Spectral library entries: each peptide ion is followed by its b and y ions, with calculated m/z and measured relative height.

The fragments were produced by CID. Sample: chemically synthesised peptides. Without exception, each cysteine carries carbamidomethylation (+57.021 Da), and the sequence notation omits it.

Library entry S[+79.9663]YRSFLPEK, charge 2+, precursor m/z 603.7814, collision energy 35
> 276.16|1 y(2)
> 373.21|29 y(3)
> 438.75|9 y(7)++
> 486.29|6 y(4)
> 487.17|4 b(3)
> 520.28|100 y(8)++
> 574.20|2 b(4)
> 633.36|2 y(5)
> 720.39|5 y(6)
> 721.27|4 b(5)
> 834.35|20 b(6)
> 1060.45|4 b(8)

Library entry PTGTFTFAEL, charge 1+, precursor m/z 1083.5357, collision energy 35
> 357.18|3 b(4)
> 479.25|2 y(4)
> 504.25|11 b(5)
> 580.30|2 y(5)
> 605.29|12 b(6)
> 727.37|1 y(6)
> 752.36|34 b(7)
> 823.40|38 b(8)
> 828.41|3 y(7)
> 885.44|7 y(8)
> 952.44|100 b(9)
> 986.48|7 y(9)

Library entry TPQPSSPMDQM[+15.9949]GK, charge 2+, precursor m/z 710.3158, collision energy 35
> 327.17|4 b(3)
> 351.17|4 y(3)
> 411.68|11 y(7)++
> 455.19|3 y(8)++
> 479.23|15 y(4)
> 498.71|2 y(9)++
> 511.25|3 b(5)
> 547.24|8 y(10)++
> 594.26|11 y(5)
> 598.28|10 b(6)
> 611.27|11 y(11)++
> 659.79|17 y(12)++
> 695.34|3 b(7)
> 725.30|4 y(6)
> 822.35|43 y(7)
> 826.38|3 b(8)
> 909.38|9 y(8)
> 941.40|21 b(9)
> 996.41|7 y(9)
> 1069.46|2 b(10)
> 1093.47|100 y(10)
> 1216.50|1 b(11)
> 1221.52|4 y(11)
> 1273.52|2 b(12)

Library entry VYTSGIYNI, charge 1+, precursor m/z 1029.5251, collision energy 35
> 364.19|6 b(3)
> 409.21|15 y(3)
> 508.24|11 b(5)
> 522.29|26 y(4)
> 579.31|8 y(5)
> 621.32|100 b(6)
> 666.35|32 y(6)
> 767.39|71 y(7)
> 784.39|82 b(7)
> 898.43|84 b(8)
> 930.46|4 y(8)

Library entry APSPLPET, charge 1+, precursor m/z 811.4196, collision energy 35
> 256.13|2 b(3)
> 346.16|100 y(3)
> 353.18|3 b(4)
> 459.24|7 y(4)
> 466.27|74 b(5)
> 556.30|82 y(5)
> 563.32|3 b(6)
> 643.33|26 y(6)
> 692.36|40 b(7)
> 740.38|9 y(7)

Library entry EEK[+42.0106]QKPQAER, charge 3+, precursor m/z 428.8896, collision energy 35
> 175.12|4 y(1)
> 259.09|2 b(2)
> 300.66|51 y(5)++
> 304.16|2 y(2)
> 343.18|57 b(5)++
> 364.71|100 y(6)++
> 375.20|7 y(3)
> 429.20|20 b(3)
> 455.74|1 b(7)++
> 503.26|3 y(4)
> 513.79|25 y(8)++
> 555.77|2 b(9)++
> 557.26|7 b(4)
> 578.31|3 y(9)++
> 600.31|23 y(5)

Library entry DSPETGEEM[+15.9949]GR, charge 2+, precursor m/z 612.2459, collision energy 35
> 379.18|1 y(3)
> 429.16|2 b(4)
> 508.22|4 y(4)
> 511.22|100 y(9)++
> 530.21|3 b(5)
> 554.73|2 y(10)++
> 637.26|2 y(5)
> 694.28|11 y(6)
> 716.27|2 b(7)
> 795.33|9 y(7)
> 924.37|1 y(8)
> 1021.43|2 y(9)

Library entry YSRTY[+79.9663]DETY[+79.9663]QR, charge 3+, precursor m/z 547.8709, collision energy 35
> 175.12|15 y(1)
> 204.11|2 b(3)++
> 251.10|5 b(2)
> 273.61|9 y(3)++
> 303.18|43 y(2)
> 324.13|40 y(4)++
> 376.14|28 b(5)++
> 388.65|8 y(5)++
> 407.20|12 b(3)
> 433.66|100 b(6)++
> 446.17|14 y(6)++
> 498.18|45 b(7)++
> 508.25|23 b(4)
> 546.21|1 y(3)
> 567.68|3 y(7)++
> 618.20|8 y(8)++
> 647.25|79 y(4)
> 670.22|10 b(9)++
> 696.26|23 y(9)++
> 734.25|15 b(10)++
> 739.77|43 y(10)++
> 751.28|34 b(5)
> 776.30|5 y(5)
> 866.31|29 b(6)
> 891.32|19 y(6)
> 995.35|24 b(7)
> 1096.40|2 b(8)

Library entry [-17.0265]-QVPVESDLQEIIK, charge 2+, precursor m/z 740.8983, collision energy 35
> 260.20|2 y(2)
> 308.16|1 b(3)
> 373.28|1 y(3)
> 407.23|3 b(4)
> 502.32|5 y(4)
> 536.27|5 b(5)
> 537.79|2 y(9)++
> 623.30|2 b(6)
> 630.38|4 y(5)
> 635.85|100 y(11)++
> 851.41|4 b(8)
> 858.49|6 y(7)
> 945.53|18 y(8)
> 979.47|1 b(9)
> 1074.57|8 y(9)
> 1108.52|3 b(10)
> 1221.60|5 b(11)
> 1334.68|9 b(12)

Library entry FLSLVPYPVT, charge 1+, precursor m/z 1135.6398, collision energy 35
> 316.19|1 y(3)
> 560.34|7 b(5)
> 576.30|100 y(5)
> 657.40|2 b(6)
> 675.37|6 y(6)
> 788.46|3 y(7)
> 820.46|24 b(7)
> 875.49|3 y(8)
> 917.51|5 b(8)
> 988.57|4 y(9)
> 1016.58|34 b(9)

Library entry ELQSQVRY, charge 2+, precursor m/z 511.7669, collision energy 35
> 182.08|30 y(1)
> 243.13|6 b(2)
> 283.16|2 y(4)++
> 326.67|2 y(5)++
> 338.18|100 y(2)
> 371.19|7 b(3)
> 390.70|23 y(6)++
> 421.23|60 b(7)++
> 437.25|56 y(3)
> 447.25|3 y(7)++
> 458.22|3 b(4)
> 565.31|20 y(4)
> 586.28|8 b(5)
> 652.34|66 y(5)
> 685.35|9 b(6)
> 780.40|20 y(6)
> 841.45|36 b(7)

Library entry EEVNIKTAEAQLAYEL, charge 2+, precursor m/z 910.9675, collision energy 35
> 261.14|1 y(2)
> 358.16|4 b(3)
> 424.21|22 y(3)
> 472.20|2 b(4)
> 495.24|11 y(4)
> 585.29|24 b(5)
> 607.31|3 b(11)++
> 608.33|18 y(5)
> 663.85|5 b(12)++
> 675.37|1 y(12)++
> 699.37|33 b(13)++
> 713.38|6 b(6)
> 732.39|3 y(13)++
> 736.39|28 y(6)
> 780.90|72 b(14)++
> 781.92|21 y(14)++
> 807.42|23 y(7)
> 814.43|13 b(7)
> 845.42|100 b(15)++
> 846.45|10 y(15)++
> 885.47|16 b(8)
> 936.47|8 y(8)
> 1007.50|6 y(9)
> 1014.51|37 b(9)
> 1085.55|30 b(10)
> 1108.55|11 y(10)
> 1213.61|30 b(11)
> 1236.65|30 y(11)
> 1326.69|35 b(12)
> 1349.73|4 y(12)
> 1397.73|54 b(13)
> 1463.77|7 y(13)
> 1560.79|16 b(14)
> 1562.84|6 y(14)

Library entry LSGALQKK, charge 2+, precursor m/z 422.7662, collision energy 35
> 147.11|16 y(1)
> 201.12|23 b(2)
> 258.14|9 b(3)
> 275.21|11 y(2)
> 294.20|6 y(5)++
> 322.71|59 y(6)++
> 329.18|11 b(4)
> 366.22|100 y(7)++
> 403.27|63 y(3)
> 442.27|10 b(5)
> 516.35|26 y(4)
> 570.32|23 b(6)
> 587.39|7 y(5)
> 644.41|80 y(6)
> 698.42|11 b(7)
> 731.44|37 y(7)